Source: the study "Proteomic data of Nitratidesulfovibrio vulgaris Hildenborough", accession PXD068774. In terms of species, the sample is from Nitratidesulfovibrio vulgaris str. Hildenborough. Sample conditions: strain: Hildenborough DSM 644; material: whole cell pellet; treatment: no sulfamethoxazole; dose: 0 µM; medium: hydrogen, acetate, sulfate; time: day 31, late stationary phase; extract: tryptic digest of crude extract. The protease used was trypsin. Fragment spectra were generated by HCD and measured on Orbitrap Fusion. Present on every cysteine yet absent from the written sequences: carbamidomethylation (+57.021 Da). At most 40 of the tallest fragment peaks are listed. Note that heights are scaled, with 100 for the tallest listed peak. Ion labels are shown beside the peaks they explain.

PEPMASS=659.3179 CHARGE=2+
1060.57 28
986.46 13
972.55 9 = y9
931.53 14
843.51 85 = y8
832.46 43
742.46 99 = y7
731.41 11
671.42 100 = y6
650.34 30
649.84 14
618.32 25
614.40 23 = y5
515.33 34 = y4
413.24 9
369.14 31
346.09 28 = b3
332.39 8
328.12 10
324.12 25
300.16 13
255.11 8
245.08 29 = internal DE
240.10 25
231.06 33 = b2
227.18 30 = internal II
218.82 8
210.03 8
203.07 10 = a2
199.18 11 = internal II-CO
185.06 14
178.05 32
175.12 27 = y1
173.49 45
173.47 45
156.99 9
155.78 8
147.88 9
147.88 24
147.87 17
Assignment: DDDETAGVNIIR
Confidence in the match: 0.99
Molecular formula: C53H88N16O23; Theoretical neutral mass: 1316.6208 Da; Error: +0.3 ppm; Share of listed intensity explained: 50%; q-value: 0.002; Cleavage: one end was not made by the enzyme; Residues the ladder does not order: N9-I11